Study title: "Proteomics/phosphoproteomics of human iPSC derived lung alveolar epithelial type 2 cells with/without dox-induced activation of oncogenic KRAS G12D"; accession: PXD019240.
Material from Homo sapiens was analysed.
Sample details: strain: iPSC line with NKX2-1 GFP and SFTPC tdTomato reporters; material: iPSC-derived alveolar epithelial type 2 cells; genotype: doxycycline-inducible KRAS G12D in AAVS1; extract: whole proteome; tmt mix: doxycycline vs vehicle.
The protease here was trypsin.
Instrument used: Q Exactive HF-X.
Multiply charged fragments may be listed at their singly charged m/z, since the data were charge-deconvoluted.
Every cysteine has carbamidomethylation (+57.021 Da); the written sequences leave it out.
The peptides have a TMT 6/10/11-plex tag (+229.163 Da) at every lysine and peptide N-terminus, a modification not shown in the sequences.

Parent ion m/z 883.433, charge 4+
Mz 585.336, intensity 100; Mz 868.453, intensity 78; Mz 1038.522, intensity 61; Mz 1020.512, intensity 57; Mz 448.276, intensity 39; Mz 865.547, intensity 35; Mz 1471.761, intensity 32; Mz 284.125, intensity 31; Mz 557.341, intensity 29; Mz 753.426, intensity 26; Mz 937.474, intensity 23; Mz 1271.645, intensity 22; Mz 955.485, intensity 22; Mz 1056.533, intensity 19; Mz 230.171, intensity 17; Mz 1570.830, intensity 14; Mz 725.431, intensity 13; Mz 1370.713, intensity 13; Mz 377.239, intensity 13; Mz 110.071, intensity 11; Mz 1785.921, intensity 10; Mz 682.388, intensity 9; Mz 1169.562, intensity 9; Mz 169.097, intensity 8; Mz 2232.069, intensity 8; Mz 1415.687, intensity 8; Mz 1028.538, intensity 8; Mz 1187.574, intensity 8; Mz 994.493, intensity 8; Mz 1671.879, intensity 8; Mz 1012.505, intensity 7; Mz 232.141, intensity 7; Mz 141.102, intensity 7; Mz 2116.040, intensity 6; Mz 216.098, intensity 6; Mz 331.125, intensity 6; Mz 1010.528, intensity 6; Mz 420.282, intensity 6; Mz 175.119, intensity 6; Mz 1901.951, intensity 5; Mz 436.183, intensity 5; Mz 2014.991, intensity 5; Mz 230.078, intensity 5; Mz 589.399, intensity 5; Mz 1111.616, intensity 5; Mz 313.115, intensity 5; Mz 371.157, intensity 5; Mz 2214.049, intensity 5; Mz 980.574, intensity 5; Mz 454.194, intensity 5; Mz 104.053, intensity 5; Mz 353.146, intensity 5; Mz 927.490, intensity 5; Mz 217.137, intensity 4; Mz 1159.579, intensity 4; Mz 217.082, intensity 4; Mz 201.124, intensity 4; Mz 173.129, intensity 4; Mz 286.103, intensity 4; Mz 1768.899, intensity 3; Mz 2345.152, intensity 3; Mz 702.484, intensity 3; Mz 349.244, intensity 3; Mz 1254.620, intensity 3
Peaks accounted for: 175.119 -> y1, 232.141 -> y2, 589.399 -> y3, 702.484 -> y4, 865.547 -> y5, 980.574 -> y6, 1111.616 -> y7, 1271.645 -> y8, 1370.713 -> y9, 1471.761 -> y10, 1570.830 -> y11, 1671.879 -> y12, 1785.921 -> y13, 2014.991 -> y15, 2116.040 -> y16, 377.239 -> b1, 448.276 -> b2, 585.336 -> b3, 682.388 -> b4, 753.426 -> b5, 868.453 -> b6, 955.485 -> b7, 1056.533 -> b8, 1187.574 -> b9, 1415.687 -> b11, 1254.620 -> y8-NH3, 1768.899 -> y13-NH3, 2214.049 -> y17-NH3, 937.474 -> b7-H2O, 1038.522 -> b8-H2O, 1169.562 -> b9-H2O, 349.244 -> a1, 420.282 -> a2, 557.341 -> a3, 725.431 -> a5, 927.490 -> a7, 1028.538 -> a8, 1159.579 -> a9, 141.102 -> internal-PA-CO, 169.097 -> internal-PA, 173.129 -> internal-TV-CO, 201.124 -> internal-TV, 216.098 -> internal-TN, 217.082 -> internal-DT, 230.078 -> internal-ND, 284.125 -> internal-PAD, 313.115 -> internal-DTN-H2O, 331.125 -> internal-DTN, 371.157 -> internal-PADS, 104.053 -> imm(M), 110.071 -> imm(H), 230.171 -> cleaved tag
Rank 1: FAHPADSTMIDTNDNTVTVCMDYIKGR (prob. 99%)
Mods: only the fixed ones
Theoretical neutral mass: 3529.7046 Da
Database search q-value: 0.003
From protein: Muscleblind-like protein 1 (MBNL1, Q9NR56)
Protein positions: 202-228
Species: Homo sapiens
Precursor neutral mass: 3529.703 Da